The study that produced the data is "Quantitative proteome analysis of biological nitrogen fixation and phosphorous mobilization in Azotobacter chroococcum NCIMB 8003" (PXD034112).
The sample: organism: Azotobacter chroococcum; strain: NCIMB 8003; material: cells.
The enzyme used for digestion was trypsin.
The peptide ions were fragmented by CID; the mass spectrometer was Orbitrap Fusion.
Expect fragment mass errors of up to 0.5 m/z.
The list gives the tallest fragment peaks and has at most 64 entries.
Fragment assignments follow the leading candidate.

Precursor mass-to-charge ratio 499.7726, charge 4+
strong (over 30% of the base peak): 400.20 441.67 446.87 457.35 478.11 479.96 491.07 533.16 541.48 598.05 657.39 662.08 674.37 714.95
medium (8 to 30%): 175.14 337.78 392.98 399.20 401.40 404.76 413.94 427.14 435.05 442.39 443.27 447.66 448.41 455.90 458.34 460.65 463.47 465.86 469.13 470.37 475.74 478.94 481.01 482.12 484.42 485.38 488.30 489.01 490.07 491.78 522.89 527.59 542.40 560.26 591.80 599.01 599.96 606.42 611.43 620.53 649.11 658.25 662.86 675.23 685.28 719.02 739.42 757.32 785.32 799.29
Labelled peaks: [(175.14, "y_1 +R"), (400.20, "y_3 +PQ"), (560.26, "y_4 +C[Carbamidomethyl]"), (674.37, "y_5 +N"), (591.80, "y_10^2+"), (484.42, "b_4"), (457.35, "b_8^2+"), (541.48, "b_10^2+ +PA"), (598.05, "b_11^2+ +L"), (662.08, "b_12^2+ +Q"), (441.67, "b_12^3+"), (719.02, "b_13^2+ +N"), (479.96, "b_13^3+"), (533.16, "b_14^3+ +C[Carbamidomethyl]"), (337.78, "y_5^2+ or b_9^3+"), (675.23, "y_5 13C")]
What it could be:
  RLVDKSDVPALQNC[Carbamidomethyl]PQR (tentative)
  RIVDKSDVPALQNC[Carbamidomethyl]PQR (tentative)
These differ only by I and L, which have the same mass.
Observed mass: 1995.061 Da